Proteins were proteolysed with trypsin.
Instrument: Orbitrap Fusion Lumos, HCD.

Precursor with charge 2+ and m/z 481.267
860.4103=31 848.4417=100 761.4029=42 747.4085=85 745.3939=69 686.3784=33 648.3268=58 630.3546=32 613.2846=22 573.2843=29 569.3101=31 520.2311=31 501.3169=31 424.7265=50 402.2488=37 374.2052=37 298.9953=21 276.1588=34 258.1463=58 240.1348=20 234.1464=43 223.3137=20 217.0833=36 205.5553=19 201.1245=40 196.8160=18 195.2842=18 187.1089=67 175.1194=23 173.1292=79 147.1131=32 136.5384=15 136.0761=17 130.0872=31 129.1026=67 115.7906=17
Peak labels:
147.1131 y1
276.1588 y2
520.2311 y4
648.3268 y5
761.4029 y6
848.4417 y7
424.7265 y7^2
201.1245 b2
686.3784 b6
129.1026 y1-18
130.0872 y1-17
258.1463 y2-18
173.1292 a2
Hits:
1) ISLKEDEK | 0.99
Formula: C41H72N10O16
Calculated monoisotopic mass: 960.5128 Da
Bond coverage: 6 of 7
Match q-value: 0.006
Precursor neutral mass: 960.519 Da